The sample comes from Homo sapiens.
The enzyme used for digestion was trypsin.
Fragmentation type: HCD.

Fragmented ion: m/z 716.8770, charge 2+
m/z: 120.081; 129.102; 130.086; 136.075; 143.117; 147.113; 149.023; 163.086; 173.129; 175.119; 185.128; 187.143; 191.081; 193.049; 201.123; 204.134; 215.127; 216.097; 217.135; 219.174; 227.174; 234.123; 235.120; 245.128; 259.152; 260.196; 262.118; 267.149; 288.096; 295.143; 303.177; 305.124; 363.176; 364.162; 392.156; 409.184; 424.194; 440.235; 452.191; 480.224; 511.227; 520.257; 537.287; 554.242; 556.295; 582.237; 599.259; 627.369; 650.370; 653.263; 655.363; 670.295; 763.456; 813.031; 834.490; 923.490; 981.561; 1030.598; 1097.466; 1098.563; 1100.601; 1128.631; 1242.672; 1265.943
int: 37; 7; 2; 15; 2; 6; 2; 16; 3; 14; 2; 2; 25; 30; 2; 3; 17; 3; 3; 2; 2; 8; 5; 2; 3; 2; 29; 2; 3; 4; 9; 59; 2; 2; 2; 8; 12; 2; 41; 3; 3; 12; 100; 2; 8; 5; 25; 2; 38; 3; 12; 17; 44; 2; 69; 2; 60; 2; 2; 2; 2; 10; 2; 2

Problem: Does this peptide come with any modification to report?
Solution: Yes. To report: carbamylation on the N-terminus.

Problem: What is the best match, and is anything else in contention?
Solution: [+43.0058]-FNFFALLPHQR
Certainty: 0.99

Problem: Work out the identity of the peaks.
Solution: 175.119 is y1, 303.177 is y2, 440.235 is y3, 537.287 is y4, 650.370 is y5, 763.456 is y6, 834.490 is y7, 981.561 is y8, 1128.631 is y9, 1242.672 is y10, 191.081 is b1, 305.124 is b2, 452.191 is b3, 599.259 is b4, 670.295 is b5, 520.257 is y4-NH3, 288.096 is b2-NH3, 582.237 is b4-NH3, 163.086 is a1, 424.194 is a3, 185.128 is int AL, 227.174 is int LL, 234.123 is int NF-CO, 235.120 is int PH, 262.118 is int NF, 267.149 is int FF-CO, 295.143 is int FF, 363.176 is int PHQ, 409.184 is int NFF, 480.224 is int NFFA, 120.081 is immonium F

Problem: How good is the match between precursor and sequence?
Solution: The error is -1.2 ppm, given a calculated m/z of 716.8779.